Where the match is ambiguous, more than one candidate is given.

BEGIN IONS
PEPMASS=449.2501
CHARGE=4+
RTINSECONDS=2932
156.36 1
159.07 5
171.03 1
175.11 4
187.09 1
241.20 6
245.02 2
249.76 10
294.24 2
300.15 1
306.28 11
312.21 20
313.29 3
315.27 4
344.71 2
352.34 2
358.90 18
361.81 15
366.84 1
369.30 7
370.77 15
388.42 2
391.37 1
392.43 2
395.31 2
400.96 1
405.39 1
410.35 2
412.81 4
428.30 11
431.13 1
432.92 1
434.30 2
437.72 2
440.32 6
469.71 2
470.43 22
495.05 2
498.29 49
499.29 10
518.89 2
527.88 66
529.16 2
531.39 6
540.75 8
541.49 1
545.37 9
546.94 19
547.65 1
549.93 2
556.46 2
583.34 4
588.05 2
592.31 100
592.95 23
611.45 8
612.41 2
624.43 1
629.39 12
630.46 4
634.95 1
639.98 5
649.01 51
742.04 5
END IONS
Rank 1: (tmtpro)-K(tmtpro)SDDELWHR, probability 99%
Molecular formula: C67[13C]14H126N18[15N]4O23; Mass error: -0.2 ppm; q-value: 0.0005; Neutral mass: 1792.971 Da
Explained peaks:
592.31,b5^2
527.88,b4^2
649.01,b6^2
498.29,y3
470.43,b3^2
312.21,y2
361.81,y5-H2O^2
370.77,y5^2
428.30,y6^2
306.28,y4^2
249.76,y3^2
499.29,y3 M+1
540.75,b8^3
611.45,y4
369.30,b1^2
742.04,b7^2
159.07,imm(W)
175.11,y1
412.81,b2^2
612.41,y4 M+1

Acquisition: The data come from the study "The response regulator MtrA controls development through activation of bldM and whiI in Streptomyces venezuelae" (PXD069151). Species: Streptomyces venezuelae. Sample conditions: strain: NRRL B-65442; material: mycelium from agar colonies; time: 5 days; mixed channels: wild type and mtrA deletion, each on MYM agar and R2YE agar; genome: NZ_CP018074.1. Peptides were produced with trypsin as the protease. MS/MS on Orbitrap Eclipse, fragmentation by CID. MS2 resolution: low (0.5 m/z tolerance).